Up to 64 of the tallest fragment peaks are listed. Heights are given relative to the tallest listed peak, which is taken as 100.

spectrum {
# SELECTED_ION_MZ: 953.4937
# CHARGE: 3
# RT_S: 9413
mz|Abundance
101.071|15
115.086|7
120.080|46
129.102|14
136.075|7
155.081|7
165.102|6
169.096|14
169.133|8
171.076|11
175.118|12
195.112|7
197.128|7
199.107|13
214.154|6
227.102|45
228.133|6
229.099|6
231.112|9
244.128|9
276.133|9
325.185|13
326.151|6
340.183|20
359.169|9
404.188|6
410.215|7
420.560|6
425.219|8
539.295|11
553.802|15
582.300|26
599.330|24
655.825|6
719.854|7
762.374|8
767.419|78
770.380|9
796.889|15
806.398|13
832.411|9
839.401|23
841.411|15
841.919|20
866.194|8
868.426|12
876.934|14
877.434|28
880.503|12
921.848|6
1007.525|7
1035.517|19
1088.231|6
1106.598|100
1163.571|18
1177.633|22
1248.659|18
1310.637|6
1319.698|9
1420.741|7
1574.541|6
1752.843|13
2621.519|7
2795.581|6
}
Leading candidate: KGPGPWSEPVQFQTAAAPEIPAPPMVR
Reliability: very strong
Other contenders: none close
Monoisotopic mass: 2857.4585 Da | Error: +0.3 ppm | Matched intensity: 84% | Species: Brugia malayi | Measured neutral mass: 2857.459 Da | Stretches of unproven order: K1-E8, P9-V10, P18-E19, P21-A22, P23-V26
Peak labels: y1 +R 175.118 | y5 599.330 | y7 +PA 767.419 | y8 +I 880.503 | y10 +PE 1106.598 | y10^2 553.802 | y11 +A 1177.633 | y12 +A 1248.659 | y13 +A 1319.698 | y14 +T 1420.741 | b8 839.401 | b10 +PV 1035.517 | b11 +Q 1163.571 | b11^2 582.300 | b12 +F 1310.637 | b12^2 655.825 | b13^2 +Q 719.854 | b14^2 +T 770.380 | b16^2 +AA 841.411 | b17 +A 1752.843 | b17^2 876.934 | b2-NH3 169.096 | b15-H2O^2 796.889 | b16-H2O^2 832.411 | b17-NH3^2 868.426 | a10 1007.525 | int GP 155.081 | int PV-CO 169.133 | int PP 195.112 | int PV 197.128 | int EP-CO 199.107 | int EP 227.102 | int VQ 228.133 | int PM 229.099 | int TAA 244.128 | int QF 276.133 | int PVQ 325.185 | int PPM 326.151 | int PEI 340.183 | int QFQ 404.188 | int PPMV 425.219 | immonium Q 101.071 | immonium F 120.080 | b16^2 isotope 841.919 | b17^2 isotope 877.434

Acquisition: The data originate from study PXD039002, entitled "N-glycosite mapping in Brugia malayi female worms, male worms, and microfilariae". Derived from Brugia malayi. Sample conditions: material: whole worms; time: adult male; treatment: PNGase F deglycosylation in 18O water; extract: total tryptic peptides (no enrichment). Protease for the digest: trypsin. Instrument for these spectra: Q Exactive.